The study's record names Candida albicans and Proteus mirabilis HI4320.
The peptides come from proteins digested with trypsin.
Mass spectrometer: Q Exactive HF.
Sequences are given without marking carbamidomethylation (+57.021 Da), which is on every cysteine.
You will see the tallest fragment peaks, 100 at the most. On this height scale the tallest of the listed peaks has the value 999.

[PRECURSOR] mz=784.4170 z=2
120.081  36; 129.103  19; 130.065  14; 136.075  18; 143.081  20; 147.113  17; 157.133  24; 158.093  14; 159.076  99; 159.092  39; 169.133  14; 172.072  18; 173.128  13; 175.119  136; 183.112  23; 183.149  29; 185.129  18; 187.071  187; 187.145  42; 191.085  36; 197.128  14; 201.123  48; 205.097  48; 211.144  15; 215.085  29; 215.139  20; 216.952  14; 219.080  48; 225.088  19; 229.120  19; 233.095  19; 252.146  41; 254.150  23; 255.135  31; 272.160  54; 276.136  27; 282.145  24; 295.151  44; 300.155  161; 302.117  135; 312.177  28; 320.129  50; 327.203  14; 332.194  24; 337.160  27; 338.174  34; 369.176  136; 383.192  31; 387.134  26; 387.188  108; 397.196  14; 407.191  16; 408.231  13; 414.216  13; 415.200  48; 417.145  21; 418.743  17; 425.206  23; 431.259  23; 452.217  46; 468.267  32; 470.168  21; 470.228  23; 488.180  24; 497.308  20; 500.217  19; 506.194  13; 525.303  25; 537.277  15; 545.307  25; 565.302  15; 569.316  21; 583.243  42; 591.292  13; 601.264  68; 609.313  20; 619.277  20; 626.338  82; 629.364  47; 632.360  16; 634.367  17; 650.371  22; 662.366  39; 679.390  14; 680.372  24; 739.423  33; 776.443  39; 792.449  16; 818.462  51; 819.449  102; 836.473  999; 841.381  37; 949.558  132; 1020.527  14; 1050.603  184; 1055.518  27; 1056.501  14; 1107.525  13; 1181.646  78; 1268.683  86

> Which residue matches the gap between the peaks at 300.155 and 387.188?
Gap of 87.033 observed, consistent with residue mass 87.032 for serine (S).

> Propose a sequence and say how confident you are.
DALSMTIPLGTGVHR (99%)

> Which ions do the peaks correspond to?
157.13: int AL-CO
158.09: y1-NH3
159.08: a2
173.13: int LS-CO
175.12: y1
183.11: int LS-H2O
183.15: int IP-CO
185.13: int AL
187.07: b2
187.15: int TI-CO
191.09: int SM-CO
197.13: int TI-H2O
201.12: int LS
211.14: int IP
215.09: int MT-H2O
215.14: int TI
219.08: int SM
233.10: int MT
272.16: a3
282.15: b3-H2O
295.15: y2-NH3
300.16: b3
302.12: int SMT-H2O
312.18: y2
320.13: int SMT
369.18: b4-H2O
387.19: b4
418.74: y8 2+
468.27: y4
500.22: b5-H2O
525.30: int PLGTGV
569.32: y5
601.26: b6-H2O
609.31: y6-NH3
619.28: b6
626.34: y6
739.42: y7
818.46: y8-H2O
819.45: y8-NH3
836.47: y8
949.56: y9
1050.60: y10
1181.65: y11
1268.68: y12
Probably mixed in: AHQVTLQGNAVTLAGNFPTVGQK (3+), giving y1 147.11, y3 332.19, b3 337.16, y4 431.26, b5 537.28, y6 629.36, b10 1020.53